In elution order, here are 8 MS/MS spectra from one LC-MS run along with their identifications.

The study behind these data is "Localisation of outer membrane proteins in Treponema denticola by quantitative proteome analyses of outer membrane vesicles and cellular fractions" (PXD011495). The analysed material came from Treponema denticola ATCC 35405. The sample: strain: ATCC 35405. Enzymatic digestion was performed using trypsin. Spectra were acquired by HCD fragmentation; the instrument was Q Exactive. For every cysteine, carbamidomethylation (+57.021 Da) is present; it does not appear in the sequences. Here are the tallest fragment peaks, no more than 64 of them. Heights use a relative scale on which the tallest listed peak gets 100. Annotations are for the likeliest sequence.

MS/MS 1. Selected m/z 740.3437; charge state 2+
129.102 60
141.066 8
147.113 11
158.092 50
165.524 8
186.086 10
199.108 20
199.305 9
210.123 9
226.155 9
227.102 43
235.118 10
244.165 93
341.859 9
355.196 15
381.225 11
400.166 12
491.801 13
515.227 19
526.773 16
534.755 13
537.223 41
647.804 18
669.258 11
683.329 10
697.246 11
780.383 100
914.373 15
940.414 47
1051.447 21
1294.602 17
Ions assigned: 129.102 = y1-H2O, 147.113 = y1, 158.092 = a2, 186.086 = b2, 199.108 = int(PE-CO), 226.155 = y2-H2O, 227.102 = int(PE), 235.118 = int(HP), 244.165 = y2, 355.196 = int(PEK), 381.225 = y3, 400.166 = int(PACA), 515.227 = int(PEKC), 534.755 = y9^2+, 537.223 = int(PACAH), 647.804 = y11^2+, 683.329 = y6, 780.383 = y7, 940.414 = y8, 1294.602 = y11
Hits:
1. NAPEKCPACAHPK [0.99]
Calculated monoisotopic mass: 1478.6759 Da
Precursor mass error: -2.0 ppm
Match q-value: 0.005
Source protein: Rubrerythrin (TDE_0434, Q73QK9)

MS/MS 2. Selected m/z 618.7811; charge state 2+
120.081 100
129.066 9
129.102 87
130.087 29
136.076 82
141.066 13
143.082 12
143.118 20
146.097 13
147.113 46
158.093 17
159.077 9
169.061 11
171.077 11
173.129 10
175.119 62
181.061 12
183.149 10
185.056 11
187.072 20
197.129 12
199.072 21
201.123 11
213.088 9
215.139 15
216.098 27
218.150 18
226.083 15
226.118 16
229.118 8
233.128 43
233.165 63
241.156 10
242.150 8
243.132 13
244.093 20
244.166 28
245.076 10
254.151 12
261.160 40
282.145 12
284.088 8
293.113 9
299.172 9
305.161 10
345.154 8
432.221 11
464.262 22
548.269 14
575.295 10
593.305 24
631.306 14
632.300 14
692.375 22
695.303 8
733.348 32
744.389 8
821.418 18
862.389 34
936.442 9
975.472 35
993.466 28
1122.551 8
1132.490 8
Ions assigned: 120.081 = F immonium, 158.093 = y1-NH3, 175.119 = y1, 216.098 = a2, 226.083 = b2-H2O, 244.093 = b2, 284.088 = b3-NH3, 305.161 = y2-NH3, 464.262 = y4, 575.295 = y5-H2O, 593.305 = y5, 692.375 = y6, 821.418 = y7, 936.442 = y8, 993.466 = y9
Hits:
1. NEGDEVEAAFR [0.99]
Calculated monoisotopic mass: 1235.5418 Da
Precursor mass error: +4.7 ppm
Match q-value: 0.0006
Source protein: GMP synthase [glutamine-hydrolyzing] (guaA, Q73LZ4)

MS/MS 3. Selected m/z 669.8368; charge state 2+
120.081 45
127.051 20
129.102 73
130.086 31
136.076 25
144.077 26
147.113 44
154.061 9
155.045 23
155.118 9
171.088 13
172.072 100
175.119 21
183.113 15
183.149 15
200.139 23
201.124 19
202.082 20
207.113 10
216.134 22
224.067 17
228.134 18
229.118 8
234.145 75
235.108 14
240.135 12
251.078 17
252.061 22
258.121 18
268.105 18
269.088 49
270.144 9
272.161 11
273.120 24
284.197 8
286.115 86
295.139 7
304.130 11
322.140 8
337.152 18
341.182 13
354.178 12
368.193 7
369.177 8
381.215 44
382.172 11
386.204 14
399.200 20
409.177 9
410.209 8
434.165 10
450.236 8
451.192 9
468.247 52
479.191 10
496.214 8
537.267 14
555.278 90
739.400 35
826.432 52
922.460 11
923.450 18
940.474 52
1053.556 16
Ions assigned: 120.081 = F immonium, 129.102 = y1-H2O, 130.086 = y1-NH3, 144.077 = a2, 147.113 = y1, 154.061 = b2-H2O, 155.045 = b2-NH3, 172.072 = b2, 183.113 = int(LS-H2O), 200.139 = int(NL-CO), 201.124 = int(LS), 202.082 = int(NS), 207.113 = int(SF-CO), 216.134 = y2-H2O, 228.134 = int(NL), 234.145 = y2, 235.108 = int(SF), 258.121 = a3, 268.105 = b3-H2O, 269.088 = b3-NH3, 272.161 = int(SAL), 273.120 = int(NSA), 286.115 = b3, 304.130 = int(SSF-H2O), 322.140 = int(SSF), 381.215 = y3, 382.172 = b4-NH3, 386.204 = int(LNSA), 399.200 = b4, 450.236 = y4-H2O, 468.247 = y4, 496.214 = b5-NH3, 537.267 = y5-H2O, 555.278 = y5, 739.400 = y7, 826.432 = y8, 922.460 = y9-H2O, 923.450 = y9-NH3, 940.474 = y9, 1053.556 = y10
Hits:
1. NGNLNSALSSFSK [0.99]
Calculated monoisotopic mass: 1337.6575 Da
Precursor mass error: +1.1 ppm
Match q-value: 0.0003
Source protein: TPR domain protein (TDE_1127, Q73NM5)

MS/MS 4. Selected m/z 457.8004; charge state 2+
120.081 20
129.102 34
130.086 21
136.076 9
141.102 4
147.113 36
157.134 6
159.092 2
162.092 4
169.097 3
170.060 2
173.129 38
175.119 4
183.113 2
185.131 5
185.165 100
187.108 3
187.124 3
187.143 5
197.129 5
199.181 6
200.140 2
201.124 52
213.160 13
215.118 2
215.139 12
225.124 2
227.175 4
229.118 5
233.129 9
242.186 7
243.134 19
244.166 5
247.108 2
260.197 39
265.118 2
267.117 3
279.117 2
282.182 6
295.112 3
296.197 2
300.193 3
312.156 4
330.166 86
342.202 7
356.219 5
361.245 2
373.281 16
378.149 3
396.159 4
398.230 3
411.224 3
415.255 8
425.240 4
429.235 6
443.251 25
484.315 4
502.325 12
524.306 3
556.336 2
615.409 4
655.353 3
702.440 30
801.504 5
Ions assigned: 129.102 = y1-H2O, 130.086 = y1-NH3, 147.113 = y1, 185.165 = a2, 213.160 = b2, 242.186 = y2-H2O, 260.197 = y2, 282.182 = b3-H2O, 300.193 = b3, 312.156 = int(SIE-H2O), 330.166 = int(SIE), 356.219 = int(IEI), 373.281 = y3, 429.235 = int(VSIE), 443.251 = int(SIEI), 484.315 = y4-H2O, 502.325 = y4, 524.306 = b5-H2O, 615.409 = y5, 702.440 = y6, 801.504 = y7
Hits:
1. LVSIEILK [0.99]
Calculated monoisotopic mass: 913.5848 Da
Precursor mass error: +1.6 ppm
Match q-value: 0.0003
Source protein: DNA polymerase III subunit gamma/tau (dnaX, Q73K31)

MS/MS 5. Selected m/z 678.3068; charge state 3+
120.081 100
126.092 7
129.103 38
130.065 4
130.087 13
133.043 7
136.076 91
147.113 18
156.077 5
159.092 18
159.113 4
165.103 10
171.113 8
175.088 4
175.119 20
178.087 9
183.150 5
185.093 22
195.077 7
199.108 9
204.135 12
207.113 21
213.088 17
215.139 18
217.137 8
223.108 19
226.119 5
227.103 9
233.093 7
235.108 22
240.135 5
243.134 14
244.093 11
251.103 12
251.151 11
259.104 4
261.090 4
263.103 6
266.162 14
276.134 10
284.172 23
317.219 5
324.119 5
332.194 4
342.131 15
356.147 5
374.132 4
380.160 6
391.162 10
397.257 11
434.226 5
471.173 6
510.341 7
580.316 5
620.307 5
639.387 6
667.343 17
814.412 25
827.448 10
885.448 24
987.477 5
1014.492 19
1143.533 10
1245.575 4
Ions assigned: 120.081 = F immonium, 129.103 = y1-H2O, 130.087 = y1-NH3, 133.043 = C(cam) immonium, 136.076 = Y immonium, 147.113 = y1, 223.108 = a2, 233.093 = b2-H2O, 251.103 = b2, 259.104 = int(SGN), 266.162 = y2-H2O, 284.172 = y2, 380.160 = b3-H2O, 391.162 = int(FQD), 397.257 = y3, 510.341 = y4, 639.387 = y5, 827.448 = y7, 987.477 = y8, 1245.575 = y11
Hits:
1. YSFQDFSGNCGMEILHK [0.90]
Calculated monoisotopic mass: 2031.8819 Da
Precursor mass error: +8.2 ppm
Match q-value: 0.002
Source protein: Modulator of DNA gyrase family protein (TDE_1309, Q73N47)

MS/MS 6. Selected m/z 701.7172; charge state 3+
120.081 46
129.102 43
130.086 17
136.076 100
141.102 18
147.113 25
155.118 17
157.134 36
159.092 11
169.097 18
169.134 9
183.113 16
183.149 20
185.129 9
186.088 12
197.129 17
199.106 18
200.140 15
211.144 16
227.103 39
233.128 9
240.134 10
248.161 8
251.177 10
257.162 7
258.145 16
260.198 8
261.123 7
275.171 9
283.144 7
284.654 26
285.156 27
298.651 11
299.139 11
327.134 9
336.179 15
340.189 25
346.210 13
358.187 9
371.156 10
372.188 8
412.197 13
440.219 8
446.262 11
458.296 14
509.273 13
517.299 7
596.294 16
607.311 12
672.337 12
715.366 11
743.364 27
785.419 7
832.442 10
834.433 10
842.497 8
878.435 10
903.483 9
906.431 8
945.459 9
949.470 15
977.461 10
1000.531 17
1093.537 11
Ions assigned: 120.081 = F immonium, 129.102 = y1-H2O, 130.086 = y1-NH3, 147.113 = y1, 157.134 = a2, 185.129 = b2, 258.145 = y2-H2O, 336.179 = b7-H2O^2+, 371.156 = int(PASD), 446.262 = y4, 517.299 = y5, 672.337 = b7-NH3, 785.419 = b16-NH3^2+, 832.442 = y8, 1000.531 = y10
Hits:
1. AIGDGKFTITVPASDLAGLEK [0.90]
Calculated monoisotopic mass: 2102.1259 Da
Precursor mass error: +1.8 ppm
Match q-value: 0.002
Source protein: Lipoprotein, putative (TDE_1072, Q73NT0)

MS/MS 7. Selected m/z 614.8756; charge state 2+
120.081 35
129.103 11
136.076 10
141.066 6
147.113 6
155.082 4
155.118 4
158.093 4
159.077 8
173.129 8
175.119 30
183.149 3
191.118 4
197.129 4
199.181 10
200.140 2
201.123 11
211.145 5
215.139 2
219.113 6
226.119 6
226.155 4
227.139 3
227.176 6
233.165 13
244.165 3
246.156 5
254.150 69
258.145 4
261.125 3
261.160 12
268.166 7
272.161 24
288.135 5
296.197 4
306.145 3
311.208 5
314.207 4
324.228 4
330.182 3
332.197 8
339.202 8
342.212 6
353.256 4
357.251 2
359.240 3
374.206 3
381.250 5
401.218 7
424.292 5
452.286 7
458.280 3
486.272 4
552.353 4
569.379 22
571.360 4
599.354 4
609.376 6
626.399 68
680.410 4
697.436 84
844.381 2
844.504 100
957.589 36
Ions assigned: 120.081 = F immonium, 141.066 = b2-H2O, 155.082 = int(GP), 158.093 = y1-NH3, 159.077 = b2, 173.129 = int(SI-CO), 175.119 = y1, 183.149 = int(PL-CO), 191.118 = int(FA-CO), 199.181 = int(IL-CO), 201.123 = int(SI), 211.145 = int(PL), 219.113 = int(FA), 226.119 = int(AGP), 227.176 = int(IL), 233.165 = int(LF-CO), 244.165 = a3, 246.156 = y2, 254.150 = b3-H2O, 261.160 = int(LF), 268.166 = int(GPL), 272.161 = b3, 296.197 = int(SIL-H2O), 314.207 = int(SIL), 324.228 = int(PLL), 332.197 = int(LFA), 339.202 = int(AGPL), 342.212 = y3-NH3, 359.240 = y3, 381.250 = int(GPLL), 552.353 = y5-NH3, 569.379 = y5, 609.376 = y6-NH3, 626.399 = y6, 680.410 = y7-NH3, 697.436 = y7, 844.504 = y8, 957.589 = y9
Hits:
1. ASILFAGPLLAR [0.99]
Calculated monoisotopic mass: 1227.7339 Da
Precursor mass error: +2.2 ppm
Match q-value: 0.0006
Source protein: UDP-N-acetylglucosamine 1-carboxyvinyltransferase (murA, Q73Q03)

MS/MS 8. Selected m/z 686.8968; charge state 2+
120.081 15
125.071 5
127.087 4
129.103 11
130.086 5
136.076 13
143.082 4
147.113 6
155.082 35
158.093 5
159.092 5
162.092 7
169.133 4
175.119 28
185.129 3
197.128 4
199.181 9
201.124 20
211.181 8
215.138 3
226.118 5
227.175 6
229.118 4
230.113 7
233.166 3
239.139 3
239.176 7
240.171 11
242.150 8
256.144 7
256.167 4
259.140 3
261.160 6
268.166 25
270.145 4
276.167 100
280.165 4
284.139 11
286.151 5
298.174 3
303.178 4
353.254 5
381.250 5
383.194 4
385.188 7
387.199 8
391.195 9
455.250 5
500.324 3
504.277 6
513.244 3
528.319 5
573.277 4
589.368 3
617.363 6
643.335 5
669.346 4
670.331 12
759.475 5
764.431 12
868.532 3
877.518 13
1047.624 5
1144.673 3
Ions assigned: 120.081 = F immonium, 127.087 = int(PG-CO), 155.082 = int(PG), 158.093 = y1-NH3, 175.119 = y1, 199.181 = int(IL-CO), 201.124 = a2, 227.175 = int(IL), 229.118 = b2, 233.166 = int(LF-CO), 259.140 = y2-NH3, 261.160 = int(LF), 268.166 = int(LPG), 276.167 = y2, 298.174 = a3, 381.250 = int(LPGI), 383.194 = b4, 391.195 = y3, 504.277 = y4, 528.319 = int(PGILF), 617.363 = y5, 764.431 = y6, 877.518 = y7, 1047.624 = y9, 1144.673 = y10
Hits:
1. DLPGILFIIDTR [0.99]
Calculated monoisotopic mass: 1371.7762 Da
Precursor mass error: +2.1 ppm
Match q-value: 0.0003
Source protein: Small ribosomal subunit protein uS2 (rpsB, Q73K75)